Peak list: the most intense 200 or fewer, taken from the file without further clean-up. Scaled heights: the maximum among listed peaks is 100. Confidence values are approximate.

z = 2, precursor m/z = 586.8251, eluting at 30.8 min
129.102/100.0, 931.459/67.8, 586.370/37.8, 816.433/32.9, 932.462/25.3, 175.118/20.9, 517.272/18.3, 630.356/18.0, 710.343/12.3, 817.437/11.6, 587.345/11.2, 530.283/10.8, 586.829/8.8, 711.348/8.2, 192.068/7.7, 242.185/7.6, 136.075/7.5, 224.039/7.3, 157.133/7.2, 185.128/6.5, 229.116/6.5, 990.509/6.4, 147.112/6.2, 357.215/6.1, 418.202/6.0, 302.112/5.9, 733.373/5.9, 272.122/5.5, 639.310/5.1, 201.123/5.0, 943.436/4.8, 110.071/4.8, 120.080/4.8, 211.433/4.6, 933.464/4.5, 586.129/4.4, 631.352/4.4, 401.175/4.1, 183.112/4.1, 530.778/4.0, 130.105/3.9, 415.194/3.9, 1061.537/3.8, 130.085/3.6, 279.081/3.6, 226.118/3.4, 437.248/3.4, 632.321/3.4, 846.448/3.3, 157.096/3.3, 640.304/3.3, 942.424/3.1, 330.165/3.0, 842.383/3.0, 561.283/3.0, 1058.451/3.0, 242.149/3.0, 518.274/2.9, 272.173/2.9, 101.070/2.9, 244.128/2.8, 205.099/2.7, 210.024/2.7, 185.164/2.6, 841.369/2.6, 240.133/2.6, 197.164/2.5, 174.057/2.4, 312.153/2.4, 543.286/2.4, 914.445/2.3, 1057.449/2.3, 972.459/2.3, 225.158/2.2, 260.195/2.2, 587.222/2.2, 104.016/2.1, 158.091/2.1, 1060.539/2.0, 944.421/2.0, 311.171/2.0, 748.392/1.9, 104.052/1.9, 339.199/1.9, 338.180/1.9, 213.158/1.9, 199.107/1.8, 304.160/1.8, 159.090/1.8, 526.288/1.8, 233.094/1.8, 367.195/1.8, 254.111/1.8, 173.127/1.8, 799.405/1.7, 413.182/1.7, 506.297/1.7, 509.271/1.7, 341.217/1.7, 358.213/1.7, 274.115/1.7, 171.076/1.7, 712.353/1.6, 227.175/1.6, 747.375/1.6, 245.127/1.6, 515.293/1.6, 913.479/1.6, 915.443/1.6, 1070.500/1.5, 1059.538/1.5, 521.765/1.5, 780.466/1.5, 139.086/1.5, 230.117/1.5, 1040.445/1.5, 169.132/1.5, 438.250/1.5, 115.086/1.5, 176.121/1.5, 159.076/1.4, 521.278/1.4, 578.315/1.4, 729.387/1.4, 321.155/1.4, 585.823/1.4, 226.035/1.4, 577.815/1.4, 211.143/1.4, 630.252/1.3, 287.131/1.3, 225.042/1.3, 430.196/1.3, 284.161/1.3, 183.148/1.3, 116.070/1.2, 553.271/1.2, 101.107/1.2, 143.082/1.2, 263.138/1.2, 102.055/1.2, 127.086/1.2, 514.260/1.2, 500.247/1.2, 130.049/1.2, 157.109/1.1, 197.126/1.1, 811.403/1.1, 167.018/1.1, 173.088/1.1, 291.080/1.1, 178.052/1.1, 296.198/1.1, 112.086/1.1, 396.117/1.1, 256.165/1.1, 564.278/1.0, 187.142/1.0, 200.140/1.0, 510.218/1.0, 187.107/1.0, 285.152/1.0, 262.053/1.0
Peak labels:
- 175.118: y1
- 304.160: y2
- 418.202: y3
- 517.272: y4
- 630.356: y5
- 816.433: y6
- 931.459: y7
- 1059.538: y8
- 530.283: y8++
- 242.185: b2
- 357.215: b3
- 543.286: b4
- 157.109: y1-H2O
- 158.091: y1-NH3
- 287.131: y2-NH3
- 401.175: y3-NH3
- 500.247: y4-NH3
- 799.405: y6-NH3
- 914.445: y7-NH3
- 521.278: y8-H2O++
- 521.765: y8-NH3++
- 225.158: b2-NH3
- 339.199: b3-H2O
- 263.138: b4-H2O++
- 515.293: a4
- 577.815: precursor-H2O++
- 578.315: precursor-NH3++
- 415.194: int(DWI)
- 514.260: int(DWIV)
- 101.107: K immonium
- 102.055: E immonium
- 112.086: R-NH3 immonium
- 159.090: W immonium
- 176.121: y1 13C
- 518.274: y4 13C
- 817.437: y6 13C
- 932.462: y7 13C
- 933.464: y7 13C2
- 1060.539: y8 13C
Peptide matches:
  LKDWIVNER (firm, 99%)
Modifications: none; Formula: C53H85N15O15; Monoisotopic mass: 1171.6350 Da; Error: +0.6 ppm; Explained intensity: 37%; Bonds covered: 8 of 8
Probably mixed in: LAGSLTAGDELK (2+), giving y1 147.112, b2 185.128, b3 242.149, y2 260.195, y5 561.283, y6 632.321, y7 733.373, y8 846.448, b10 915.443, y10 990.509, y11 1061.537

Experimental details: The protease used was trypsin. Note that the instrument was Q Exactive HF.